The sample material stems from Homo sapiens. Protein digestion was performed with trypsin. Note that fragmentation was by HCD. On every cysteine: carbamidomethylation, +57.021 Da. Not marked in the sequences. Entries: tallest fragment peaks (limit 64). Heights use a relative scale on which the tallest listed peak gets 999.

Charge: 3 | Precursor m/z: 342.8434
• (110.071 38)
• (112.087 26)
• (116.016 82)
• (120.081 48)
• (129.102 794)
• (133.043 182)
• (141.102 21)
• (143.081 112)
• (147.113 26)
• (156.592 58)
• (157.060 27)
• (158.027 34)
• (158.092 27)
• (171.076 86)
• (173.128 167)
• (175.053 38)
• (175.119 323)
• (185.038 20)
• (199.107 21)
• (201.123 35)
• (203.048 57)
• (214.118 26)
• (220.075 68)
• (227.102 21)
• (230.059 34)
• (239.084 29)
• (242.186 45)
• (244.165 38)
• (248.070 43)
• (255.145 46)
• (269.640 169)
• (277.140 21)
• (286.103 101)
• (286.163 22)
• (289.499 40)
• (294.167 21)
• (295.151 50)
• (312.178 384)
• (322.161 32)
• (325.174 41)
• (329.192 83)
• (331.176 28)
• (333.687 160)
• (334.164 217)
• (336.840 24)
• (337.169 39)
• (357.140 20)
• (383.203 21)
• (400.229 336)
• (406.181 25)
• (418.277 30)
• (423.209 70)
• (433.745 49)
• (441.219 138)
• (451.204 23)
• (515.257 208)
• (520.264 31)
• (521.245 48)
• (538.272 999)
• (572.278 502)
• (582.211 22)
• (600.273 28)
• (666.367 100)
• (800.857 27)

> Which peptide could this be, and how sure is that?
1. CSLKPEHR - confident, 99%

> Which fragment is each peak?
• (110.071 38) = imm(H)
• (112.087 26) = imm(R-NH3)
• (116.016 82) = ?
• (120.081 48) = ?
• (129.102 794) = ?
• (133.043 182) = a1
• (141.102 21) = ?
• (143.081 112) = ?
• (147.113 26) = ?
• (156.592 58) = y2 2+
• (157.060 27) = ?
• (158.027 34) = ?
• (158.092 27) = y1-NH3
• (171.076 86) = ?
• (173.128 167) = internal SL-CO
• (175.053 38) = ?
• (175.119 323) = y1
• (185.038 20) = ?
• (199.107 21) = internal PE-CO
• (201.123 35) = internal SL
• (203.048 57) = ?
• (214.118 26) = ?
• (220.075 68) = a2
• (227.102 21) = internal PE
• (230.059 34) = b2-H2O
• (239.084 29) = ?
• (242.186 45) = internal LK
• (244.165 38) = ?
• (248.070 43) = b2
• (255.145 46) = ?
• (269.640 169) = y4 2+
• (277.140 21) = ?
• (286.103 101) = ?
• (286.163 22) = ?
• (289.499 40) = y7 3+
• (294.167 21) = y2-H2O
• (295.151 50) = y2-NH3
• (312.178 384) = y2
• (322.161 32) = ?
• (325.174 41) = y5-NH3 2+
• (329.192 83) = ?
• (331.176 28) = ?
• (333.687 160) = y5 2+
• (334.164 217) = ?
• (336.840 24) = p-H2O 3+
• (337.169 39) = p-NH3 3+
• (357.140 20) = ?
• (383.203 21) = ?
• (400.229 336) = ?
• (406.181 25) = ?
• (418.277 30) = ?
• (423.209 70) = y3-H2O
• (433.745 49) = y7 2+
• (441.219 138) = y3
• (451.204 23) = ?
• (515.257 208) = ?
• (520.264 31) = y4-H2O
• (521.245 48) = y4-NH3
• (538.272 999) = y4
• (572.278 502) = ?
• (582.211 22) = ?
• (600.273 28) = ?
• (666.367 100) = y5
• (800.857 27) = ?